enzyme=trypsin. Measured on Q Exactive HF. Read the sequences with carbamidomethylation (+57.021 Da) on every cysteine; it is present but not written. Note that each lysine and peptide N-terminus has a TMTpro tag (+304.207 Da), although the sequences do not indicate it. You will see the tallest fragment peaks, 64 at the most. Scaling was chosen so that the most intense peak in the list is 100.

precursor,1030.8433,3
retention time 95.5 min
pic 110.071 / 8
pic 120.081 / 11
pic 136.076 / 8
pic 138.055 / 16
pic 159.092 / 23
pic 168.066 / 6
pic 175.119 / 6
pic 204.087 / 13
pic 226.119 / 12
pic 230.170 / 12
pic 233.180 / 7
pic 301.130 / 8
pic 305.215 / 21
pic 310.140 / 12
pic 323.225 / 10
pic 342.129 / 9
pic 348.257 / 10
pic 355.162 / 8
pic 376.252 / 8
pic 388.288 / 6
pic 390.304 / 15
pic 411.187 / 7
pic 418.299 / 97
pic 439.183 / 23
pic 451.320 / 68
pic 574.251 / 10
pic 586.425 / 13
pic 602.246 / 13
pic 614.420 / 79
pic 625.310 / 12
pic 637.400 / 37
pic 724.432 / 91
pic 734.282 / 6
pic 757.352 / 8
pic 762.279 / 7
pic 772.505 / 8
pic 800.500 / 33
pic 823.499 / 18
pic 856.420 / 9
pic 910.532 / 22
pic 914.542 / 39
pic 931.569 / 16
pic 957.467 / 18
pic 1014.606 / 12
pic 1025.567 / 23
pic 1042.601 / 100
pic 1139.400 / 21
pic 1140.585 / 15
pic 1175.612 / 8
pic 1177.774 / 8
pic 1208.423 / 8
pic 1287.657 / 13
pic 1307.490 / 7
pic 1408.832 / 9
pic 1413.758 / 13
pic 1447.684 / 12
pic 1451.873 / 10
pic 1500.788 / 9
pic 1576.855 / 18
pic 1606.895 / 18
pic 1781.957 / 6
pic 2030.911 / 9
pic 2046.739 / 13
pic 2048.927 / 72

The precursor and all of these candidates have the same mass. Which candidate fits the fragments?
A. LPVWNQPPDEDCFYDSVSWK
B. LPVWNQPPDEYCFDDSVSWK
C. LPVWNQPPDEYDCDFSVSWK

B (LPVWNQPPDEYCFDDSVSWK). Matching the b and y ions to the spectrum gives 12 for A, 15 for B and 12 for C.

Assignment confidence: confident
Annotated peaks: imm F = 120.081, imm Y = 136.076, imm W = 159.092, int(QP) = 226.119, int(WN) = 301.130, whole tag = 305.215, int(PPD) = 310.140, int(PDE) = 342.129, a1 = 390.304, b1 = 418.299, int(PPDE) = 439.183, y1 = 451.320, a3 = 586.425, int(PPDEY) = 602.246, b3 = 614.420, int(PVWNQ) = 625.310, y2 = 637.400, y3 = 724.432, int(PPDEYC) = 762.279, a4 = 772.505, b4 = 800.500, y4 = 823.499, y5 = 910.532, b5 = 914.542, a6 = 1014.606, y6 = 1025.567, b6 = 1042.601, y7 = 1140.585, y8 = 1287.657, y9 = 1447.684, y14-18 = 2030.911, y14 = 2048.927